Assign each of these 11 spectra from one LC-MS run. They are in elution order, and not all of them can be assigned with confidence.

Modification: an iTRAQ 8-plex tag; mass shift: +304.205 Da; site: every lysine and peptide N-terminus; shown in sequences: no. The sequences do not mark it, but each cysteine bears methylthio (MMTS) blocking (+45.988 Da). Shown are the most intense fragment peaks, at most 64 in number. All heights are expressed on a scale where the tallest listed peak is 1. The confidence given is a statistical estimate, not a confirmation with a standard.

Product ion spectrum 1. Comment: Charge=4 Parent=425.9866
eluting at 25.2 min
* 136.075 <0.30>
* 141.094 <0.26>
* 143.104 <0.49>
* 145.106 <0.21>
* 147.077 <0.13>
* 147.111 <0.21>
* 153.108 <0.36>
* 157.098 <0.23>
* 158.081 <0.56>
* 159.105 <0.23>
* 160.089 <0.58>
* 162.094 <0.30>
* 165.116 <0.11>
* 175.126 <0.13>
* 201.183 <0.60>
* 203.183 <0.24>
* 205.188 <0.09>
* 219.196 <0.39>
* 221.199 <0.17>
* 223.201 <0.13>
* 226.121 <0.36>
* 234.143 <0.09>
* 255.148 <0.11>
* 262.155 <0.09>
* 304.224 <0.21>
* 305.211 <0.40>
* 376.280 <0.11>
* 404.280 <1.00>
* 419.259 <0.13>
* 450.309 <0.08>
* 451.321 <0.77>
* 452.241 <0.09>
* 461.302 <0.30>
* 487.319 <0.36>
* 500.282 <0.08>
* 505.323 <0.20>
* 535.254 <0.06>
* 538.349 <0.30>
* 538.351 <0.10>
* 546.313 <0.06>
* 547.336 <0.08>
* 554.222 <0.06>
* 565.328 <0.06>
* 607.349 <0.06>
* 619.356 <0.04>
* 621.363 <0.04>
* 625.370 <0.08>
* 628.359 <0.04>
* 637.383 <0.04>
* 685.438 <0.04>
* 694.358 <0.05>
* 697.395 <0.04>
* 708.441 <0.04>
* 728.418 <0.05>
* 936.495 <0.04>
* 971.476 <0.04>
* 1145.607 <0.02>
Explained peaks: {"451.321": "y1 +K", "538.351": "y2 +S", "625.370": "y3 +S", "971.476": "y7", "404.280": "b1 +V", "505.323": "b2 +T", "487.319": "b2-H2O", "376.280": "a1", "305.211": "cleaved tag"}
Matches: {"VTPQSDGSSSK": 0.99}
Precursor error: -1.7 ppm
Order taken from the database: P3-Q4, S5-S8

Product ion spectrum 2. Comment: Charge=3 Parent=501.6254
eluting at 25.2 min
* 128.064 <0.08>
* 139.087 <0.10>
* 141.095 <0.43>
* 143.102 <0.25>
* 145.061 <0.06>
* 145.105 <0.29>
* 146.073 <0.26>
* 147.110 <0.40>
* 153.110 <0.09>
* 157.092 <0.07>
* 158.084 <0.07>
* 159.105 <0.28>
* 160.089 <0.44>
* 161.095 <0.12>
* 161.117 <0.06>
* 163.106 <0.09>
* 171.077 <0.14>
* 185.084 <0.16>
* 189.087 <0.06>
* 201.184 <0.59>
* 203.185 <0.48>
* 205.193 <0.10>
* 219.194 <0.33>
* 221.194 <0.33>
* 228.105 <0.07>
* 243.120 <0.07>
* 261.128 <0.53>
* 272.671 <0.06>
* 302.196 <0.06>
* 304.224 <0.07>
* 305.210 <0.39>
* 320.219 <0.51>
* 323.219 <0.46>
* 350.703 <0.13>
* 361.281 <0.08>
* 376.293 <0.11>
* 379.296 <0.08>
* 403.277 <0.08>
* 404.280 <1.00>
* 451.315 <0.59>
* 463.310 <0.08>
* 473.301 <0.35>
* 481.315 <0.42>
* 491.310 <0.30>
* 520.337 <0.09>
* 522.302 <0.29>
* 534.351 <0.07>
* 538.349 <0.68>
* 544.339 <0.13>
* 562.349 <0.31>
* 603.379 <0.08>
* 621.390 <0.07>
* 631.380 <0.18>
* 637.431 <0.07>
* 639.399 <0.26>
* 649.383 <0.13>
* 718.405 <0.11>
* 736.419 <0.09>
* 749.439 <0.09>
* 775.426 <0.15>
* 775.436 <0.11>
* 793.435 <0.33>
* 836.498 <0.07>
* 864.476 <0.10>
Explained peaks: {"451.315": "y1 +K", "538.349": "y2 +S", "639.399": "y3 +T", "404.280": "b1 +V", "491.310": "b2 +S", "562.349": "b3 +A", "649.383": "b4 +S", "736.419": "b5 +S", "793.435": "b6 +G", "864.476": "b7 +A", "520.337": "y2-H2O", "621.390": "y3-H2O", "749.439": "y5-H2O", "473.301": "b2-H2O", "544.339": "b3-H2O", "631.380": "b4-H2O", "718.405": "b5-H2O", "775.426": "b6-H2O", "376.293": "a1", "463.310": "a2", "534.351": "a3", "305.210": "cleaved tag"}
Matches: {"VSASSGATSK": 0.99}
Precursor error: -1.2 ppm
Order taken from the database: none

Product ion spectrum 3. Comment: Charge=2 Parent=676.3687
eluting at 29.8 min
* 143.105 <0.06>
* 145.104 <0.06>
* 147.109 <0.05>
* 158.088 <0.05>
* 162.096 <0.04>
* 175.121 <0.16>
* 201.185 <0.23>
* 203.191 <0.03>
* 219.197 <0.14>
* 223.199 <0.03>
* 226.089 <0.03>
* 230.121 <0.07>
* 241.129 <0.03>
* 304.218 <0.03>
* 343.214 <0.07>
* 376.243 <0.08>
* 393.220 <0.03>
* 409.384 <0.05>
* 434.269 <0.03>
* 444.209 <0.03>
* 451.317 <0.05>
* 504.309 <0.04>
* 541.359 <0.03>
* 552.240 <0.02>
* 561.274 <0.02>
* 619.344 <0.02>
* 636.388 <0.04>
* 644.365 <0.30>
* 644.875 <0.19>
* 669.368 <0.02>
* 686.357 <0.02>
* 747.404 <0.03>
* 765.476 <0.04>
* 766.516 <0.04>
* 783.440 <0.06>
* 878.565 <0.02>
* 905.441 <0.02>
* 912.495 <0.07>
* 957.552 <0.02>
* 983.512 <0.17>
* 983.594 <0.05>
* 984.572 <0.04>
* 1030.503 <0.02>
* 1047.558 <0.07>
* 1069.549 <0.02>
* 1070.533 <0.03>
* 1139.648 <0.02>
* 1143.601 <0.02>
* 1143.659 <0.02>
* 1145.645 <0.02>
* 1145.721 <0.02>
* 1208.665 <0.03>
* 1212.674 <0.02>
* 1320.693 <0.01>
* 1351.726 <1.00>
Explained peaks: {"175.121": "y1 +R", "376.243": "b1 +A", "619.344": "b3 +EN", "747.404": "b4 +Q", "912.495": "y8-CH4SO", "1351.726": "parent"}
Matches: {"AENQVLAM(+15.99)R": 0.90}
Precursor error: -0.3 ppm
Order taken from the database: E2-N3, V5-M8

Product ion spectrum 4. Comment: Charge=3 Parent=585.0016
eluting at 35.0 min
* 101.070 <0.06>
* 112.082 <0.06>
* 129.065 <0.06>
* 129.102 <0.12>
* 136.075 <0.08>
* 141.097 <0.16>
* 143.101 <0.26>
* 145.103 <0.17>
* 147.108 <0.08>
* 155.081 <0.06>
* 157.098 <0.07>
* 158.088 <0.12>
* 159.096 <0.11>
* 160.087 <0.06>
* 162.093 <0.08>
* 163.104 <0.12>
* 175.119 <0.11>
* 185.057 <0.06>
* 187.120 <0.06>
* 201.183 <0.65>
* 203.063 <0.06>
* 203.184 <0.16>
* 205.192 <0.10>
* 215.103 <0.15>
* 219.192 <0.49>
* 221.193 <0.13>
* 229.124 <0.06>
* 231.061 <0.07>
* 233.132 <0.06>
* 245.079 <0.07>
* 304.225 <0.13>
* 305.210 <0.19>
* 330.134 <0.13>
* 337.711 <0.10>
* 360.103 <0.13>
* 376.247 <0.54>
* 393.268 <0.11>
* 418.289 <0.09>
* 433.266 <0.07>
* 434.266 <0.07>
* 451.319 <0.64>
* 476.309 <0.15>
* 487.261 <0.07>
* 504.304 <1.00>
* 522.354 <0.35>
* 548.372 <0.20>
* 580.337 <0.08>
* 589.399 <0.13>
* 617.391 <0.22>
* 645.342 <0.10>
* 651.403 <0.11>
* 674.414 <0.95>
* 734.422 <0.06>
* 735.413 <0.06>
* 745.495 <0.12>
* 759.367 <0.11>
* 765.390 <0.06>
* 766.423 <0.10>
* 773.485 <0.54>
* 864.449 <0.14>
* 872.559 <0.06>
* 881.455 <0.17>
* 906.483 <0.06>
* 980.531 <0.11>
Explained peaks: {"451.319": "y1 +K", "522.354": "y2 +A", "651.403": "y3 +E", "766.423": "y4 +D", "881.455": "y5 +D", "980.531": "y6 +V", "376.247": "b1 +A", "504.304": "b2 +Q", "617.391": "b3 +I", "674.414": "b4 +G", "773.485": "b5 +V", "872.559": "b6 +V", "476.309": "a2", "589.399": "a3", "129.102": "int GV-CO", "157.098": "int GV", "215.103": "int VD", "231.061": "int DD", "245.079": "int DE", "360.103": "int DDE", "101.070": "immonium Q"}
Matches: {"AQIGVVDDEAK": 0.99}
Precursor error: -2.8 ppm
Order taken from the database: none

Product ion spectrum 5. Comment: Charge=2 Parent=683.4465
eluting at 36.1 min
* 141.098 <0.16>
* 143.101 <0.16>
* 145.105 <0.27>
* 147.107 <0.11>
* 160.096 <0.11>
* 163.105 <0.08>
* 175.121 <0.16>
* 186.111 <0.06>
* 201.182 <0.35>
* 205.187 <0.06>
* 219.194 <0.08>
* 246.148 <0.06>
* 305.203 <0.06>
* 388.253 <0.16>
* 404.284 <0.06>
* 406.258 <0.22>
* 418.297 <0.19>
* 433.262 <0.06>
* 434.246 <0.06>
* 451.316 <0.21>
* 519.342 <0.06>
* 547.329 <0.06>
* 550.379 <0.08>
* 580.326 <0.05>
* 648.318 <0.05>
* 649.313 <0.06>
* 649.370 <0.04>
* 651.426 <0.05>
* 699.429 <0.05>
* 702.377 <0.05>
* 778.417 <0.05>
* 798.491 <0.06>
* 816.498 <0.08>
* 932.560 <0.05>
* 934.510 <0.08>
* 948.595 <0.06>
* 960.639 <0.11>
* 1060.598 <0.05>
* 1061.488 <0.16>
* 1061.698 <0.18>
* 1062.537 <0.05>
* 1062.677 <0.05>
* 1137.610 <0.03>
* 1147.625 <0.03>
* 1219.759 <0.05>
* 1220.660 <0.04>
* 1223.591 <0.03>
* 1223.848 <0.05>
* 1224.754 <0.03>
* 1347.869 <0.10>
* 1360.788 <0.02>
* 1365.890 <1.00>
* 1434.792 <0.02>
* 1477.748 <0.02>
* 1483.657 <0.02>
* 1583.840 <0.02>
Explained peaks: {"451.316": "y1 +K", "550.379": "y2 +V", "651.426": "y3 +T", "948.595": "y6 +TPV", "418.297": "b1 +I", "519.342": "b2 +T", "816.498": "b5 +PVT", "798.491": "b5-H2O"}
Matches: {"ITPVTVK": 0.65, "TPITVVK": 0.25}
The evidence is split between these peptides.

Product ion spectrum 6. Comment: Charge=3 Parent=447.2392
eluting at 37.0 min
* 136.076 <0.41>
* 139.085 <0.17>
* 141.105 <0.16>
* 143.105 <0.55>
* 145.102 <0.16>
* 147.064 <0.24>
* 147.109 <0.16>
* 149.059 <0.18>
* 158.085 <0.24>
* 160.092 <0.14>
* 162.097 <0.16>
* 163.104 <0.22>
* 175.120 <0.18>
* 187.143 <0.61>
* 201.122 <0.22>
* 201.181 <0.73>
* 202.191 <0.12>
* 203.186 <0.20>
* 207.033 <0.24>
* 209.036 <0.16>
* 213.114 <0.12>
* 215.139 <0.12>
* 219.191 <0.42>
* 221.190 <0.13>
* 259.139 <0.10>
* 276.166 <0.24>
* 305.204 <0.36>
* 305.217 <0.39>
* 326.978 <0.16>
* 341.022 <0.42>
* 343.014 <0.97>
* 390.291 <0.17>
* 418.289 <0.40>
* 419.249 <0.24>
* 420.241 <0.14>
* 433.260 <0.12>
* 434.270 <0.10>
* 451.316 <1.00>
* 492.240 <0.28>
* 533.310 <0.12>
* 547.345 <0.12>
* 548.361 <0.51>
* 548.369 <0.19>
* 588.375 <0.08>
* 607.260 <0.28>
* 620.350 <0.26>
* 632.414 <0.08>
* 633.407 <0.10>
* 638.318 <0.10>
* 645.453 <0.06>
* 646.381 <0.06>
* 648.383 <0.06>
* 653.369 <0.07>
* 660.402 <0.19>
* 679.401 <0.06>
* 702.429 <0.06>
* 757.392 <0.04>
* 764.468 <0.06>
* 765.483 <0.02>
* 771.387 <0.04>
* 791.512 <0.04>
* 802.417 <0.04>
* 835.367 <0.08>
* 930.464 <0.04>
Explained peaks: {"175.120": "y1 +R", "276.166": "y2 +T", "492.240": "y4 +SE", "607.260": "y5 +D", "835.367": "y7 +DL", "418.289": "b1 +L", "620.350": "b3 +SD", "259.139": "y2-NH3", "390.291": "a1"}
Matches: {"LSDLDSETR": 0.90}
Precursor error: +1.8 ppm
Order taken from the database: S6-E7

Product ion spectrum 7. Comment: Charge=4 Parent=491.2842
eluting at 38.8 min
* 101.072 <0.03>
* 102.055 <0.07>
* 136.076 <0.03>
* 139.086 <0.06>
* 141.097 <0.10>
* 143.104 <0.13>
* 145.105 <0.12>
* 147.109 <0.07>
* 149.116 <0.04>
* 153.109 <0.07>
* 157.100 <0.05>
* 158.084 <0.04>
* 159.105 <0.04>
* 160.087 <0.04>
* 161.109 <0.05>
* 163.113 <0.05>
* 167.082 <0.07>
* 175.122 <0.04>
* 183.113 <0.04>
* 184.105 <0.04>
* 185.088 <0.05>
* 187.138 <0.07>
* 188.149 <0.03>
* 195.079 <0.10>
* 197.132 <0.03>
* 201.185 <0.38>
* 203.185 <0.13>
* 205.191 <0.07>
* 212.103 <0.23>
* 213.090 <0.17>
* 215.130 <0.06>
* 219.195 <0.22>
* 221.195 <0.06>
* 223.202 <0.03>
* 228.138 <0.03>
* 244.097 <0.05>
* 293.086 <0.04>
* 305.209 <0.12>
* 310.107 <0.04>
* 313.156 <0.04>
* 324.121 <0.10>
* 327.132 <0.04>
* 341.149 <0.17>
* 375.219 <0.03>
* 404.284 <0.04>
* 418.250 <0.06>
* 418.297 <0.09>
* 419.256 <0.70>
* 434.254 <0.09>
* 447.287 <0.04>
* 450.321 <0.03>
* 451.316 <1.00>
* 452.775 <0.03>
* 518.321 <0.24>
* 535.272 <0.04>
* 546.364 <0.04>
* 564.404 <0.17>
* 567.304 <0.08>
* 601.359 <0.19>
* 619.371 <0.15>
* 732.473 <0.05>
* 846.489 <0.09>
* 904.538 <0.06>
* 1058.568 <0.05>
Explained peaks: {"451.316": "y1 +K", "564.404": "y2 +I", "904.538": "y5 +PNE", "452.775": "y5(2+)", "419.256": "b1 +N", "518.321": "b2 +V", "619.371": "b3 +T", "846.489": "b5 +LN", "1058.568": "b7 +PD", "601.359": "b3-H2O", "212.103": "int NP", "102.055": "immonium E", "305.209": "cleaved tag"}
Matches: {"NVTLNPDPNEIK": 0.99}
Precursor error: +1.7 ppm
Order taken from the database: L4-N5, P6-D7, P8-E10

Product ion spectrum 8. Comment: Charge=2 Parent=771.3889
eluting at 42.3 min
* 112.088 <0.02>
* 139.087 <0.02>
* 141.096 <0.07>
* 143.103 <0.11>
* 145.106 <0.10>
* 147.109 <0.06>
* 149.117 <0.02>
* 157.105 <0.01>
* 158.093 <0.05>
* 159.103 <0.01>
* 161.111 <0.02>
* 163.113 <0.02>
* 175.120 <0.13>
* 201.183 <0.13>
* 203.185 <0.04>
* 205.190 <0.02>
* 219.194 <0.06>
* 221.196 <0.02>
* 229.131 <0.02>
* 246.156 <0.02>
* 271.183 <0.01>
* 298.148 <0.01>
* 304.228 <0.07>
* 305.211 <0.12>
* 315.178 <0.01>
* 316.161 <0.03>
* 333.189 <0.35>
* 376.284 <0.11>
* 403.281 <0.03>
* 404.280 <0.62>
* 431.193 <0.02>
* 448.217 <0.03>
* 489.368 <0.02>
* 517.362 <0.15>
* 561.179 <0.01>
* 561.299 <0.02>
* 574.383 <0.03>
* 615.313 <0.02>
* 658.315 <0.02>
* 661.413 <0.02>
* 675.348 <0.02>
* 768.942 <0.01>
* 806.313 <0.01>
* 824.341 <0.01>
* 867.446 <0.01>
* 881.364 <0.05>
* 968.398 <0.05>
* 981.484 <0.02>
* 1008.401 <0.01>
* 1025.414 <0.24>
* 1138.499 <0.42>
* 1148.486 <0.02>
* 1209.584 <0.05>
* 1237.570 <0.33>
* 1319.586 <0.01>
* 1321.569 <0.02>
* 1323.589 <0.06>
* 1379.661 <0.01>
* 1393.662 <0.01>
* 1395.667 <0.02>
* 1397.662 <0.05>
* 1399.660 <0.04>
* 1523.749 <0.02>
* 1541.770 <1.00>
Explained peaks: {"175.120": "y1 +R", "246.156": "y2 +A", "333.189": "y3 +S", "448.217": "y4 +D", "561.299": "y5 +L", "675.348": "y6 +N", "824.341": "y7 +C", "881.364": "y8 +G", "968.398": "y9 +S", "1025.414": "y10 +G", "1138.499": "y11 +I", "404.280": "b1 +V", "517.362": "b2 +I", "574.383": "b3 +G", "661.413": "b4 +S", "867.446": "b6 +GC", "981.484": "b7 +N", "1209.584": "b9 +LD", "158.093": "y1-NH3", "229.131": "y2-NH3", "315.178": "y3-H2O", "316.161": "y3-NH3", "431.193": "y4-NH3", "658.315": "y6-NH3", "806.313": "y7-H2O", "1008.401": "y10-NH3", "376.284": "a1", "489.368": "a2", "1541.770": "parent", "112.088": "immonium R-NH3", "305.211": "cleaved tag"}
Matches: {"VIGSGCNLDSAR": 0.99}
Precursor error: -0.8 ppm
Order taken from the database: none

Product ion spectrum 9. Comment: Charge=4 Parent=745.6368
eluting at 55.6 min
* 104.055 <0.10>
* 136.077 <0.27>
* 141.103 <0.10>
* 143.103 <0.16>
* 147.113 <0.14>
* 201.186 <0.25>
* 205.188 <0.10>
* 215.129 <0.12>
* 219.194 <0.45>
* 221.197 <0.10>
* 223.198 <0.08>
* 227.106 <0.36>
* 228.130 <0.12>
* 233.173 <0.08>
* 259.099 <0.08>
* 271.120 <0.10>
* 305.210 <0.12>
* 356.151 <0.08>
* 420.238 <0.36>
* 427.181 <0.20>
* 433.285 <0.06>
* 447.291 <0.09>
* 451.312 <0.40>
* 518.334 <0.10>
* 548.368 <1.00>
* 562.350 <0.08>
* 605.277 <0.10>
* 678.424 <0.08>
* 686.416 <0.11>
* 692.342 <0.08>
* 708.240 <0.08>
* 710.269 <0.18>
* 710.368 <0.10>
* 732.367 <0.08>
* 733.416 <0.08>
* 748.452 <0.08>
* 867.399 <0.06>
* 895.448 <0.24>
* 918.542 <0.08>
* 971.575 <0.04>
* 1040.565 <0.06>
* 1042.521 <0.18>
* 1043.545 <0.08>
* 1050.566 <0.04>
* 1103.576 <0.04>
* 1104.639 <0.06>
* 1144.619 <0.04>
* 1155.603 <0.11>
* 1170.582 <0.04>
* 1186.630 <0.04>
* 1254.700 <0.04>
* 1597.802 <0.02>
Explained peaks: {"451.312": "y1 +K", "548.368": "y2 +P", "748.452": "y4 +AE", "1103.576": "y7 +PEE", "420.238": "b1 +D", "895.448": "b5", "1042.521": "b6 +F", "1155.603": "b7 +I", "1597.802": "b12-NH3", "427.181": "int PEEA", "104.055": "immonium M", "136.077": "immonium Y", "305.210": "cleaved tag"}
Matches: {"DPNTYFIVGTAMVYPEEAEPK": 0.90}
Precursor error: -0.5 ppm
Order taken from the database: P2-Y5, V8-Y14, P15-E17, A18-E19

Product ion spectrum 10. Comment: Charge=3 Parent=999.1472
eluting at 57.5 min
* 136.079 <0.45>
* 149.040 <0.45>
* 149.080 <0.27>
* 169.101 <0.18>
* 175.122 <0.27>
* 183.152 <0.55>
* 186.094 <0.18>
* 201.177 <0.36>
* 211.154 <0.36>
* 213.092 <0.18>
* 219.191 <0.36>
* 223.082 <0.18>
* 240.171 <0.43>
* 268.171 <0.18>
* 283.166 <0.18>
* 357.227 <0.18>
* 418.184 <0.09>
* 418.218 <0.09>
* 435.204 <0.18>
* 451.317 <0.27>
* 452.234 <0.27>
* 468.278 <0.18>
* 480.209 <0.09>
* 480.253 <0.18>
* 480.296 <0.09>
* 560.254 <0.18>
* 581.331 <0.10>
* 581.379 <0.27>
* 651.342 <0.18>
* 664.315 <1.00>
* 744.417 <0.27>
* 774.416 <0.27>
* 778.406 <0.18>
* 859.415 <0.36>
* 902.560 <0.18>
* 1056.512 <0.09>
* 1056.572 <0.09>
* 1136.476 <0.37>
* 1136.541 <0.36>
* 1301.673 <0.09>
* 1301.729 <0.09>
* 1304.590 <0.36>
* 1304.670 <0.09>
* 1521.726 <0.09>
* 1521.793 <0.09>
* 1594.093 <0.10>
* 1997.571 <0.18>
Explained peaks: {"175.122": "y1 +R", "452.234": "y3 +YN", "664.315": "y5 +PD", "1301.673": "y11", "651.342": "y11(2+)", "1521.726": "y13 +GY", "468.278": "b1 +Y", "744.417": "b3 +IY", "1304.590": "b8", "435.204": "y3-NH3", "268.171": "int PAV", "581.331": "int PIEQL", "136.079": "immonium Y"}
Matches: {"YIYDQCPAVAGYGPIEQLPDYNR": 0.90}
Precursor error: -0.0 ppm
Order taken from the database: I2-Y3, D4-A8, V9-A10, G11-Y12, G13-L18, P19-D20, Y21-N22

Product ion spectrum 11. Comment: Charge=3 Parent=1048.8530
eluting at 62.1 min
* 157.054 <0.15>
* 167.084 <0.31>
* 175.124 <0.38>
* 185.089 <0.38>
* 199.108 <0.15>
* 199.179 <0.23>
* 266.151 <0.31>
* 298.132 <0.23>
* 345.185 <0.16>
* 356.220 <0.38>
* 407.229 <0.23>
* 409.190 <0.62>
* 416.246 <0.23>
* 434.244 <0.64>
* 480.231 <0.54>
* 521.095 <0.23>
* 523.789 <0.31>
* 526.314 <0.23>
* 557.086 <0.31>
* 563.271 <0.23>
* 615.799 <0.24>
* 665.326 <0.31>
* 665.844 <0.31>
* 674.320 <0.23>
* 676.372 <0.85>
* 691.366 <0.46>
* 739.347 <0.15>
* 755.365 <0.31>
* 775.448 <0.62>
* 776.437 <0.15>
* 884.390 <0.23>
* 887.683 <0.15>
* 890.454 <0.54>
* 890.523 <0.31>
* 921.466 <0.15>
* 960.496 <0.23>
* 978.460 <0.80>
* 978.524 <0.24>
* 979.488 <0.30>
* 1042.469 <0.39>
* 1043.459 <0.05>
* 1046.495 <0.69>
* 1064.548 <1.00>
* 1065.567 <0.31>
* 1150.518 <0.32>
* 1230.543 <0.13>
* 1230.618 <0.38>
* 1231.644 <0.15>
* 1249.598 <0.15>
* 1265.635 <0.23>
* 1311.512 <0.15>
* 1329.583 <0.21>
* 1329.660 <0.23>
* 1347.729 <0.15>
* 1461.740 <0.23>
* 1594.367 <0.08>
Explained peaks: {"409.190": "y3 +SM(+15.99)R", "480.231": "y4 +A", "755.365": "y6 +QF", "884.390": "y7 +E", "1042.469": "y9 +GT", "1329.583": "y12 +DTA", "676.372": "b3 +EIE", "775.448": "b4 +V", "1064.548": "b7 +DSS", "1347.729": "b10 +PSV", "890.454": "y16-H2O(2+)", "1230.618": "b9-H2O", "1329.660": "b10-H2O", "356.220": "int LEI"}
Matches: {"EIEVDSSPSVLEILDTAGTEQFASM(+15.99)R": 0.90}
Precursor error: -3.7 ppm
Order taken from the database: E1-E3, D5-S7, P8-V10, L11-L14, D15-A17, G18-T19, Q21-F22, S24-R26

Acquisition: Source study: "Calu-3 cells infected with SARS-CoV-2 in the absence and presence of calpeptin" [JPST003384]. Sampled organism(s): Homo sapiens. Protease used: trypsin. Data were collected on TripleTOF 5600.